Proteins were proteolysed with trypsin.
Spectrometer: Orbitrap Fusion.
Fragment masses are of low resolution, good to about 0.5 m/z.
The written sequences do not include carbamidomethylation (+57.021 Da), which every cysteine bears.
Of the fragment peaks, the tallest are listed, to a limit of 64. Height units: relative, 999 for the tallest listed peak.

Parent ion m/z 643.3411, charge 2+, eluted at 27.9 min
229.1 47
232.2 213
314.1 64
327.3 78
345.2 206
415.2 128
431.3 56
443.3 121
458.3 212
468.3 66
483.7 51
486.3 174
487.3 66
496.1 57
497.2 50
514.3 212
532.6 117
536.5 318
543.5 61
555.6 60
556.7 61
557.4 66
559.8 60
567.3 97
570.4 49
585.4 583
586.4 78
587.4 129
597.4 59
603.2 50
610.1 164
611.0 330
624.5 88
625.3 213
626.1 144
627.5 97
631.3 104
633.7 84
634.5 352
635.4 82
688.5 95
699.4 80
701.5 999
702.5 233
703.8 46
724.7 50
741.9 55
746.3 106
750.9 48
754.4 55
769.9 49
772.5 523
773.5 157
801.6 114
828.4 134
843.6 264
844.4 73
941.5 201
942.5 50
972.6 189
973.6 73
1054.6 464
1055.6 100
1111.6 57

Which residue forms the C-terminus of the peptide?
R = arginine.

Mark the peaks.
y2 +GR = 232.2; y3 +L = 345.2; y4 +I = 458.3; y5 +E = 587.4; y7 +GG = 701.5; y8 +A = 772.5; y9 +A = 843.6; y10 +E = 972.6; y11++ +V = 536.5; b3 +VDV = 314.1; b4 +E = 443.3; b5 +A = 514.3; b6 +A = 585.4; b8 +GG = 699.4; b9 +E = 828.4; b10 +I = 941.5; b11 +L = 1054.6; b12 +G = 1111.6; y3-H2O = 327.3; y5-NH3 = 570.4; y6-NH3 = 627.5; y8-H2O = 754.4; b6-H2O = 567.3; a4 = 415.2; a5 = 486.3; a6 = 557.4; prec-H2O++ = 634.5; b6 13C = 586.4; y7 13C = 702.5; y8 13C = 773.5; y9 13C = 844.4; b10 13C = 942.5; y10 13C = 973.6; b11 13C = 1055.6

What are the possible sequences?
VDVEAAGGEILGR
Assignment confidence: 99%

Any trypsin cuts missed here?
No missed cleavages.

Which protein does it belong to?
Globin B2 (GLNB2, A0A1K0FUK6), residues 19 to 31.

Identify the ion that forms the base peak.
m/z 701.5 is y7: the last 7 residues (GGEILGR), charge 1+.

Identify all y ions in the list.
y2, y3, y4, y5, y7, y8, y9, y10 and y11.